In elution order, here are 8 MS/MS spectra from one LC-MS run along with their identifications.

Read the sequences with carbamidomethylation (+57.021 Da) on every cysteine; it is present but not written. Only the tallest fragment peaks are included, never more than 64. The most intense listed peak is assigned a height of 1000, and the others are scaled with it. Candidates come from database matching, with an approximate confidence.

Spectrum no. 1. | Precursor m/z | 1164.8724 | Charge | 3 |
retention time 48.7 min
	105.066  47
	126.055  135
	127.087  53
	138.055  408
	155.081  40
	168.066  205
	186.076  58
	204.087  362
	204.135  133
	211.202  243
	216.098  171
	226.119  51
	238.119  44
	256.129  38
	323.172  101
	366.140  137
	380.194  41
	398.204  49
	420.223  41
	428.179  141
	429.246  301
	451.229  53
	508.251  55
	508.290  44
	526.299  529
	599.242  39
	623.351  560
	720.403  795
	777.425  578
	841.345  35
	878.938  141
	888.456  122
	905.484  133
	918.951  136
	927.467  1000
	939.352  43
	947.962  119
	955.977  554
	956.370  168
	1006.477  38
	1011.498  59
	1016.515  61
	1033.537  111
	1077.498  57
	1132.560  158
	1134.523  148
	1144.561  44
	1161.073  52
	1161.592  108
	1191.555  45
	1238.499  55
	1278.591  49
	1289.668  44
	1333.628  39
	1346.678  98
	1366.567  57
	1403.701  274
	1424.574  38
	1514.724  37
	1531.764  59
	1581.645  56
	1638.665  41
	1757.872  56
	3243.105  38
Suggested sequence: SQPSAGDGNQDDGPQQGPPQQGGQQQQGPPPPQGK
Confidence: 0.90
PTMs: none; Theoretical neutral mass: 3491.5686 Da; Measured neutral mass: 3491.595 Da
Fragment assignments: int GP-CO (127.087), int GP (155.081), y2 (204.135), b2 (216.098), int QP (226.119), int PSA-H2O (238.119), int PSA (256.129), int PPQ (323.172), int QGPP (380.194), int PPPQ (420.223), int PSAGD (428.179), y4 (429.246), int PPQQ (451.229), int PQQGP (508.251), y5 (526.299), y6 (623.351), y7 (720.403), y8 (777.425), y17++ (878.938), y9-NH3 (888.456), y9 (905.484), y18-NH3++ (918.951), y18++ (927.467), y19++ (955.977), y20-NH3++ (1011.498), y10-NH3 (1016.515), y10 (1033.537), y22++ (1132.560), y23++ (1161.073), y11 (1161.592), y12 (1289.668), y13 (1346.678), y14 (1403.701), y15-NH3 (1514.724), y15 (1531.764)

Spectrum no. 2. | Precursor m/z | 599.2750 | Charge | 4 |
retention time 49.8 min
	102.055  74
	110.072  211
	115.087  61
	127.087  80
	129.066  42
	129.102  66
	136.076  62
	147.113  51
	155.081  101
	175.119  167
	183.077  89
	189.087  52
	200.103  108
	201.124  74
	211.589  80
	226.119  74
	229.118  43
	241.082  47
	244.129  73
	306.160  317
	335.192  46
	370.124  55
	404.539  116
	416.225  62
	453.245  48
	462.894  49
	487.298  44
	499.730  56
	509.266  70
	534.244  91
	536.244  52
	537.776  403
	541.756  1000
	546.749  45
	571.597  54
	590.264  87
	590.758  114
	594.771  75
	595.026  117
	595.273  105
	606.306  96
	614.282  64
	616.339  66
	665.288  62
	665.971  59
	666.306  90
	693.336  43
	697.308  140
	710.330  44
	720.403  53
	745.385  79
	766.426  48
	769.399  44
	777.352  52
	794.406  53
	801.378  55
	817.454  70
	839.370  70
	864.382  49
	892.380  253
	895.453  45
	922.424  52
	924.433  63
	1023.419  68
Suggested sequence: [Gln->pyro-Glu]-QVSTHEQSESSHGWTGPSTRGR
Confidence: 0.90
PTMs: cyclisation to pyroglutamate on the N-terminus; Theoretical neutral mass: 2393.0745 Da; Taxon: Homo sapiens; Measured neutral mass: 2393.071 Da
Fragment assignments: imm. E (102.055), imm. H (110.072), y1 (175.119), y11+++ (404.539), y8++ (416.225), y9++ (509.266), b5 (536.244), y10++ (537.776), y20++++ (546.749), precursor-H2O++++ (594.771), precursor-NH3++++ (595.026), precursor-NH3++++ 13C (595.273), y11++ (606.306), b6 (665.288), y18+++ (665.971), y18+++ 13C (666.306), y13++ (693.336), y15++ (801.378)

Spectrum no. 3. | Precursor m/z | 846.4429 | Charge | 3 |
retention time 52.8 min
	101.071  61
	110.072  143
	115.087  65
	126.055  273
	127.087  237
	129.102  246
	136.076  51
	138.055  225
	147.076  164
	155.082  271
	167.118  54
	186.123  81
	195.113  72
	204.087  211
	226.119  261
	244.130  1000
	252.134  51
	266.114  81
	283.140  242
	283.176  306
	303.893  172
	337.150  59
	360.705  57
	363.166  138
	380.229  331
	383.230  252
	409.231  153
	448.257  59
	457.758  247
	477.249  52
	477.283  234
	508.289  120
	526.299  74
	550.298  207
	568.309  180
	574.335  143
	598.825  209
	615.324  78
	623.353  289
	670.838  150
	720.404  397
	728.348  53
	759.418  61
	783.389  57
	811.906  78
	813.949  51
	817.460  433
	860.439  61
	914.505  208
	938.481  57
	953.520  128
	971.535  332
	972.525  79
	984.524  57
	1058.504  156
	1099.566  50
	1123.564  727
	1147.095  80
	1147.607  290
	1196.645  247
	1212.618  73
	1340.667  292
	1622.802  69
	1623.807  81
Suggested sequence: PGQPKNGGQPPPGQPKGPPPPPGQPK with an M+1 precursor
Confidence: 0.90
PTMs: none; Theoretical neutral mass: 2535.3346 Da; Measured neutral mass: 2536.307 Da (M+1 peak)
Fragment assignments: imm. Q (101.071), a2 (127.087), y1-H2O (129.102), b2 (155.082), int PPG (252.134), b3-NH3 (266.114), b3 (283.140), int PKG (283.176), y7++ (360.705), b4-NH3 (363.166), int PKGP (380.229), y8++ (409.231), y9++ (457.758), int PPPGQ (477.249), int PKGPP (477.283), b5 (508.289), y5 (526.299), int PKGPPP (574.335), y6 (623.353), b14++ (670.838), y7 (720.404), y8 (817.460), b18++ (860.439), y9 (914.505), y10 (971.535), b24++ (1147.095), b24++ 13C (1147.607), b13 (1212.618), b14 (1340.667)

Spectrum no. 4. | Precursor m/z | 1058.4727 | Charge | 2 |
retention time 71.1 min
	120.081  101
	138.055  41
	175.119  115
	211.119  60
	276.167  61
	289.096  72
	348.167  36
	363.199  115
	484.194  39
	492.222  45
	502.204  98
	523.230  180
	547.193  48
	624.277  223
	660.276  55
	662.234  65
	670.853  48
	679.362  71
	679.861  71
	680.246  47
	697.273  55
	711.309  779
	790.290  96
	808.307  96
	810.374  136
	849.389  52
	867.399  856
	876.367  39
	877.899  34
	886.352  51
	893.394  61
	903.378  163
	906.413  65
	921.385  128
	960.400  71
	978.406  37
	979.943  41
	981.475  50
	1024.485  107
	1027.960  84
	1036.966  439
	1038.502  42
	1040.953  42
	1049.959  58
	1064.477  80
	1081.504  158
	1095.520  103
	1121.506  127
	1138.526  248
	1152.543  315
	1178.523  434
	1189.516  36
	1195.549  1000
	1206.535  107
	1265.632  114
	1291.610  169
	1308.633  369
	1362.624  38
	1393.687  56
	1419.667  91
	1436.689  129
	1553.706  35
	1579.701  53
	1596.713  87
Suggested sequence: GGFGGGSCQLGGGR[Deamidated]GVSTCSTR
Confidence: 0.99
PTMs: citrullination on R14; Theoretical neutral mass: 2114.9222 Da; Taxon: Homo sapiens; Measured neutral mass: 2114.931 Da
Fragment assignments: imm. F (120.081), y1 (175.119), y2 (276.167), int CQ (289.096), y3 (363.199), b7-H2O (502.204), y4 (523.230), y5 (624.277), b8-H2O (662.234), b8 (680.246), y6 (711.309), b9-H2O (790.290), b9 (808.307), y7 (810.374), y8-H2O (849.389), y8 (867.399), a10 (893.394), b10-H2O (903.378), b10 (921.385), b11-H2O (960.400), b11 (978.406), y9 (1024.485), precursor-NH3++ (1049.959), y10-NH3 (1064.477), y10 (1081.504), y11-NH3 (1121.506), y11 (1138.526), y12-NH3 (1178.523), y12 (1195.549), y13-NH3 (1291.610), y13 (1308.633), y14-NH3 (1419.667), y14 (1436.689), y15-NH3 (1579.701), y15 (1596.713)

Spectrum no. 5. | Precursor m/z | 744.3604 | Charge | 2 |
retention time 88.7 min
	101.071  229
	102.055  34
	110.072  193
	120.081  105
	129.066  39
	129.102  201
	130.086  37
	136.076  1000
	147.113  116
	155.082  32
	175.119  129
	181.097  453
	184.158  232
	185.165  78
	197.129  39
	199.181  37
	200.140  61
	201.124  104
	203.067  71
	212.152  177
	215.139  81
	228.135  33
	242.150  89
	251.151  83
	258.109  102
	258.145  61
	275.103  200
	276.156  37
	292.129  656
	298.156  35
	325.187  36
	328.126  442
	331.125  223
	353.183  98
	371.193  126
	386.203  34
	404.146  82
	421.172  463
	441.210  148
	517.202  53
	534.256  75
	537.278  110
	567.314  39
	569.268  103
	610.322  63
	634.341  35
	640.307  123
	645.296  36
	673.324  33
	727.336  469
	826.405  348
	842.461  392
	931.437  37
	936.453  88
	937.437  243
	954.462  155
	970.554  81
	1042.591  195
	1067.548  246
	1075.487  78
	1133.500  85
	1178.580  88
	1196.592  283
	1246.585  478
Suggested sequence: YQELQVSAQLHGD
Confidence: 0.99
PTMs: none; Theoretical neutral mass: 1486.7052 Da; Taxon: Homo sapiens; Measured neutral mass: 1486.706 Da
Fragment assignments: imm. Q (101.071), imm. E (102.055), imm. H (110.072), imm. Y (136.076), int QV-CO (200.140), int QV (228.135), int LQ (242.150), int LH (251.151), int QE (258.109), int VSA (258.145), b2-NH3 (275.103), b2 (292.129), y3 (328.126), int QEL-H2O (353.183), int QEL (371.193), int QVSA (386.203), b3-NH3 (404.146), b3 (421.172), y4 (441.210), b4 (534.256), y5 (569.268), y6 (640.307), y7 (727.336), y8 (826.405), y9-H2O (936.453), y9-NH3 (937.437), y9 (954.462), y10 (1067.548), y11-H2O (1178.580), y11 (1196.592)

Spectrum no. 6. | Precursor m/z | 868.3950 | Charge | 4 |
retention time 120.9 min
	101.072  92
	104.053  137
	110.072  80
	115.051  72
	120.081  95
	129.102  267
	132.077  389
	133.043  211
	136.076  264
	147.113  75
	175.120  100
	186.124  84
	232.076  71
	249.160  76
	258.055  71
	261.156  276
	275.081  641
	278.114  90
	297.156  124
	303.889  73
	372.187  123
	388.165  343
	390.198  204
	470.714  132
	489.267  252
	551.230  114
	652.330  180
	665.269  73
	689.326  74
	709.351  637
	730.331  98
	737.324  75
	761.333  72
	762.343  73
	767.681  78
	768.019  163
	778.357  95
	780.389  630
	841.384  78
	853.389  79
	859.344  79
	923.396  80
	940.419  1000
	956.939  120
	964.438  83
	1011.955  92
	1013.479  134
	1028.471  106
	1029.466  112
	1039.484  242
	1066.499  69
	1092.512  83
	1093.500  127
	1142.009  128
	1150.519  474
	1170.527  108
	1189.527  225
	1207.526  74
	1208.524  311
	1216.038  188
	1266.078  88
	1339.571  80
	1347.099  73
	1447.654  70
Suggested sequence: NCLYNIDAKPEEPHFVQEDMVCAGYVEGGK with an M+1 precursor
Confidence: 0.90
PTMs: only the fixed ones; Theoretical neutral mass: 3468.5425 Da; Taxon: Homo sapiens; Measured neutral mass: 3469.551 Da (M+1 peak)
Fragment assignments: imm. Q (101.072), imm. M (104.053), imm. H (110.072), int GG (115.051), imm. F (120.081), y1-H2O (129.102), imm. C(cam) (133.043), imm. Y (136.076), y1 (147.113), y2-H2O (186.124), int CA (232.076), b2-NH3 (258.055), y3 (261.156), b2 (275.081), int YN (278.114), y4-H2O (372.187), b3 (388.165), y4 (390.198), y9++ (470.714), y5 (489.267), b4 (551.230), y6 (652.330), b5 (665.269), y7 (709.351), int PEEPHF (737.324), b6-NH3 (761.333), b6-NH3 13C (762.343), b6 (778.357), y8 (780.389), b14++ (841.384), y9-NH3 (923.396), y9 (940.419), y18++ (1011.955), y10 (1039.484), b9 (1092.512), b19-NH3++ (1142.009), b19++ (1150.519), y11 (1170.527), y21++ (1189.527), b20-NH3++ (1207.526), b20++ (1216.038), b12 (1447.654)

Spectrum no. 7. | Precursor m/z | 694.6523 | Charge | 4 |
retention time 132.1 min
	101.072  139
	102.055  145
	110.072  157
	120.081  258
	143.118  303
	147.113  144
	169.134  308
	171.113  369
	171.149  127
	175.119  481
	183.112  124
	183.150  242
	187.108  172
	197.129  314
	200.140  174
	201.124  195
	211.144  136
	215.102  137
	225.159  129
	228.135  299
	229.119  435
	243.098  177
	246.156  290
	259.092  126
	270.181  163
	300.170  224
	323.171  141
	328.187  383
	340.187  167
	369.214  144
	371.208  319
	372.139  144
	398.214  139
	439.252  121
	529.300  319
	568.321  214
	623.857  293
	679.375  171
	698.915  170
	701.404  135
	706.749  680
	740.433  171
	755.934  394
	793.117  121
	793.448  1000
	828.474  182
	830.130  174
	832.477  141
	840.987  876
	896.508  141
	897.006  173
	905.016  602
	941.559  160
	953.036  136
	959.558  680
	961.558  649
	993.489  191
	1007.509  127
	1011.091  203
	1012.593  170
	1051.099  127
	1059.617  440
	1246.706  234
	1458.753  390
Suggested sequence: GLVQGTTPVLQGLNGAVFRPEVPLRR with an M+1 precursor
Confidence: 0.90
PTMs: none; Theoretical neutral mass: 2773.5715 Da; Taxon: Homo sapiens; Measured neutral mass: 2774.580 Da (M+1 peak)
Fragment assignments: imm. Q (101.072), imm. E (102.055), imm. F (120.081), a2 (143.118), b2 (171.113), y1 (175.119), int GAV (228.135), b3 (270.181), int EVPL (439.252), y12++ (698.915), y19+++ (706.749), y20+++ (740.433), y13++ (755.934), y22+++ (793.117), y22+++ 13C (793.448), y15-NH3++ (832.477), y15++ (840.987), y16-NH3++ (896.508), y16-NH3++ 13C (897.006), y16++ (905.016), y17++ (961.558), y18++ (1011.091), y19-NH3++ (1051.099), y19++ (1059.617), b13-H2O (1246.706)

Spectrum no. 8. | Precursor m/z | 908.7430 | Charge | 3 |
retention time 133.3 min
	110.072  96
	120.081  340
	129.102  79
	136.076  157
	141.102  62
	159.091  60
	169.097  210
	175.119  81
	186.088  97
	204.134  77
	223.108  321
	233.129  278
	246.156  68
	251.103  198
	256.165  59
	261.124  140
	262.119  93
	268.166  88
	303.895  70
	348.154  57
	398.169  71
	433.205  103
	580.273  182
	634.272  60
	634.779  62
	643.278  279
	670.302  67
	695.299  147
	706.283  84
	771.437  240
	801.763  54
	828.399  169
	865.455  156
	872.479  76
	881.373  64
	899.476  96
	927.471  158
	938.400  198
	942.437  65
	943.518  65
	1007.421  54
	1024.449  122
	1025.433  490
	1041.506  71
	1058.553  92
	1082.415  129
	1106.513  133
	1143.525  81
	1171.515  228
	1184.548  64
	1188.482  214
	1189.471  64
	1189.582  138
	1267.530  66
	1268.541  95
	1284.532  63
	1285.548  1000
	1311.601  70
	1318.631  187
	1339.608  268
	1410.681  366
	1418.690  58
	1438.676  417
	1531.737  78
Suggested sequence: SYFNPGSRDFPAVPYSGWDFNDGK with an M+1 precursor
Confidence: 0.90
PTMs: none; Theoretical neutral mass: 2722.2088 Da; Measured neutral mass: 2723.207 Da (M+1 peak)
Fragment assignments: imm. F (120.081), y1-H2O (129.102), imm. Y (136.076), int PA-CO (141.102), imm. W (159.091), int PA (169.097), y2 (204.134), a2 (223.108), int PY-CO (233.129), b2 (251.103), int PY (261.124), int FN (262.119), int PAV (268.166), y6++ (348.154), b3 (398.169), y4 (433.205), y5 (580.273), y11-H2O++ (634.272), y11-H2O++ 13C (634.779), y11++ (643.278), b12++ (670.302), y6 (695.299), int PYSGWD (706.283), y7 (881.373), y8 (938.400), b9-NH3 (1007.421), b9 (1024.449), y9 (1025.433), y20++ (1106.513), a10 (1143.525), b10 (1171.515), y11-H2O (1267.530), y11-H2O 13C (1268.541), y11 (1285.548), b12 (1339.608), a13 (1410.681), b13 (1438.676)

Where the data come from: The sample was obtained from Homo sapiens. Recorded for this sample: material: stimulated saliva; extract: LysC and trypsin digest; method: nano-LC C18 reversed phase, Q Exactive HF, top12 DDA HCD. Fragmentation mode: HCD.